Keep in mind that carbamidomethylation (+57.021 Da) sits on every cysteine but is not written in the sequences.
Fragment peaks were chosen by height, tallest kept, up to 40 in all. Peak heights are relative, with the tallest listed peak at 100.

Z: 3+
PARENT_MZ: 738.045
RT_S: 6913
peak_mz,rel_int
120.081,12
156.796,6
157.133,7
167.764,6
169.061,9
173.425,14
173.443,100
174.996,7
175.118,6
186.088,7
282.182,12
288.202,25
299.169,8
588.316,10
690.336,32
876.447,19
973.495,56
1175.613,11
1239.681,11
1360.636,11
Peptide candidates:
1) GQGFLIHVGGLCPSVSEADLR [0.90]
Modified residues: only the fixed ones; Elemental formula: C96H154N28O30S; Calculated monoisotopic mass: 2211.1106 Da; Protein's organism: Mus musculus; Residues whose order the peaks leave open: G1-Q2, G3-V8, G9-C12, S14-V15, S16-D19
Fragment annotation: 120.081: imm F, 169.061: b2-NH3, 175.118: y1, 186.088: b2, 288.202: y2, 690.336: y6, 876.447: y8, 973.495: y9, 1360.636: y13

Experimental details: Sample from Mus musculus. Immunoprecipitation of SLX/SLXL1 from mouse testis lysate followed by mass spectrometry. Testes from wild type, Slx knockout, Slxl1 knockout and double knockout males were compared to identify interacting proteins. Proteins were proteolysed with trypsin. Fragmentation was done with HCD.